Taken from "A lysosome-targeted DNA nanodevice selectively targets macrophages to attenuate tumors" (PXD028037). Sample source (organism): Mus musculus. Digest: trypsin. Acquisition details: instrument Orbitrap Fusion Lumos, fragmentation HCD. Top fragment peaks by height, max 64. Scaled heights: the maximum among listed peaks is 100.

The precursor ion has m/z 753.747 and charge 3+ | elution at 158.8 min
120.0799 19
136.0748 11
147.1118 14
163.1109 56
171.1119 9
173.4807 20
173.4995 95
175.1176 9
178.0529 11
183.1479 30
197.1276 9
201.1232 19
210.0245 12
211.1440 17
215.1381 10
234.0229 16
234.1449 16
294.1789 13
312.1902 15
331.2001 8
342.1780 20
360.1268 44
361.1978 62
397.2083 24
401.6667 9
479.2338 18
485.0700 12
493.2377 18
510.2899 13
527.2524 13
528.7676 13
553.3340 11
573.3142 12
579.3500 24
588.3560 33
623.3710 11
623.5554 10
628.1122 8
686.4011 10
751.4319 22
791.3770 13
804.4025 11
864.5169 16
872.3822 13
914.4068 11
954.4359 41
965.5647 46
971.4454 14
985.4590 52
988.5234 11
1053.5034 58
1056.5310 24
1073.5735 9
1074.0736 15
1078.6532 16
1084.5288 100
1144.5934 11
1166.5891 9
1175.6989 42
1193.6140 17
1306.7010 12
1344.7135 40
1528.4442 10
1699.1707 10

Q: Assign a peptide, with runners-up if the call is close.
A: LGIDDDREAVPLTLQIIYSK (confidence 99%)

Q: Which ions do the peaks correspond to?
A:
mz,ion
147.1118,y1
234.1449,y2
397.2083,y3
510.2899,y4
623.3710,y5
312.1902,y5^2+
751.4319,y6
864.5169,y7
965.5647,y8
1078.6532,y9
1175.6989,y10
588.3560,y10^2+
988.5234,y17^2+
1073.5735,y19^2+
171.1119,b2
914.4068,b8
985.4590,b9
493.2377,b9^2+
1084.5288,b10
579.3500,y10-18^2+
1056.5310,a10
553.3340,PLTLQ internal
136.0748,imm Y
1074.0736,y19^2+ isotope
Another precursor seems to contribute: GVNAIVYMIDAADR/2 at m/z 754.38, with y1 175.1176, b4 342.1780, y8 954.4359, y9 1053.5034, y10 1166.5891